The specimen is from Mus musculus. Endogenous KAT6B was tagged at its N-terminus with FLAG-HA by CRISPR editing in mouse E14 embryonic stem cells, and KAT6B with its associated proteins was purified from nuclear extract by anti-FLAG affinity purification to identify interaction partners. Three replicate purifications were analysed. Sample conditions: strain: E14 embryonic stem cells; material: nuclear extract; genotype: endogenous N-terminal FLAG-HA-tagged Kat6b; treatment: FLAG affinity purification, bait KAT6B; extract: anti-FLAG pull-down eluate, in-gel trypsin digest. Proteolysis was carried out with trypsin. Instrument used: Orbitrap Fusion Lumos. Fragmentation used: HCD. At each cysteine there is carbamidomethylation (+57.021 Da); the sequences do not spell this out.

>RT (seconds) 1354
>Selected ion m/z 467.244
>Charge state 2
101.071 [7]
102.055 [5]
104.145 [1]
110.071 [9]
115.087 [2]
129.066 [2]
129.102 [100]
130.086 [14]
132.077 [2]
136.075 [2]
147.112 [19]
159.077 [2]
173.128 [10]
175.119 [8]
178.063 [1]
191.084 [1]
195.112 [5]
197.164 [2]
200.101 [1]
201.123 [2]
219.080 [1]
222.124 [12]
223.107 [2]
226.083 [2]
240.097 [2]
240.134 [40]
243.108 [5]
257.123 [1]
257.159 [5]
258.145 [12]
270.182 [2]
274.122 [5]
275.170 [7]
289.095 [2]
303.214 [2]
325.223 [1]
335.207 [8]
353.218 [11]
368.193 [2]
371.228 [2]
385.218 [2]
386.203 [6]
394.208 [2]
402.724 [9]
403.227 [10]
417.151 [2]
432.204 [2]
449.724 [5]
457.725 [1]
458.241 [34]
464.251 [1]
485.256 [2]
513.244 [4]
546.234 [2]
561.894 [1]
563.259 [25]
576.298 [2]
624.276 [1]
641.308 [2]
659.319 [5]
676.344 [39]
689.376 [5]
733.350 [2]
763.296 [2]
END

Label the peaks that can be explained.
147.112	y(1)
275.170	y(2)
403.227	y(3)
563.259	y(4)
676.344	y(5)
402.724	y(6)++
258.145	b(2)
371.228	b(3)
659.319	b(5)
129.102	y(1)-H2O
130.086	y(1)-NH3
257.159	y(2)-H2O
385.218	y(3)-H2O
386.203	y(3)-NH3
546.234	y(4)-NH3
394.208	y(6)-NH3++
240.134	b(2)-H2O
353.218	b(3)-H2O
513.244	b(4)-H2O
641.308	b(5)-H2O
102.055	a(1)
458.241	precursor-H2O++
257.123	internal-QQ
274.122	internal-LC
289.095	internal-CQ
417.151	internal-CQQ
101.071	immonium Q

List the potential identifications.
EKLCQQK, probability 0.99

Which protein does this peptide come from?
Histone acetyltransferase KAT6B (Kat6b, Q8BRB7), residues 664 to 670.

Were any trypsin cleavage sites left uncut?
1 missed: after K2.